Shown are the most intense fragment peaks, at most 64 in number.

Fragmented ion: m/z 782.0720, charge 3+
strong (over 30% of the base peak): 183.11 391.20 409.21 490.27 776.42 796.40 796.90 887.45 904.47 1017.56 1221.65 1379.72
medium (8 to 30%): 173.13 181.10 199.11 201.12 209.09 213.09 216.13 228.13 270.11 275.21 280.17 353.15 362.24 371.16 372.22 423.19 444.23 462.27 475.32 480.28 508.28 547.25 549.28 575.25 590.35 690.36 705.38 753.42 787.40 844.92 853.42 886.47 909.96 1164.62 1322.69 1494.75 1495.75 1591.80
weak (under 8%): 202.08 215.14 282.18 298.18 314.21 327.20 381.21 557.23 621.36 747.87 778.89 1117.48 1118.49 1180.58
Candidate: EPVTVLNPDGTGFIQADDLSKK, probability 99%
Monoisotopic mass: 2343.1958 Da
Mass error: -0.7 ppm
Bonds covered: 16 of 21
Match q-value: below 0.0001
Order not fixed by the main ion series: E1-V5
Ions assigned:
ion	m/z
y2	275.21
y3	362.24
y4	475.32
y5	590.35
y6	705.38
y7	776.42
y8	904.47
y9	1017.56
y10	1164.62
y11	1221.65
y12	1322.69
y13	1379.72
y13++	690.36
y14	1494.75
y14++	747.87
y15	1591.80
y15++	796.40
y16++	853.42
y17++	909.96
b7	753.42
b12	1180.58
y8-H2O	886.47
y8-NH3	887.45
y8-NH3++	444.23
y15-H2O++	787.40
y16-NH3++	844.92
b2-H2O	209.09
b4-H2O	409.21
b5-H2O	508.28
b6-H2O	621.36
a2	199.11
a3	298.18
VT-CO internal	173.13
VT-H2O internal	183.11
VT internal	201.12
PD internal	213.09
SK internal	216.13
LN internal	228.13
PDG internal	270.11
TVL internal	314.21
VLN internal	327.20
PDGT internal	371.16
PDGTGF internal	575.25
y15++ isotope	796.90
y14 isotope	1495.75

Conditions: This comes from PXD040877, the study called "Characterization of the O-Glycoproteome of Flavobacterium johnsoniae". The sample under study is from Flavobacterium johnsoniae UW101. Recorded for this sample: strain: UW101; extract: SDS-PAGE gel bands, trypsin digest. The proteins were cleaved with trypsin. The mass spectrometer was Orbitrap Fusion Lumos.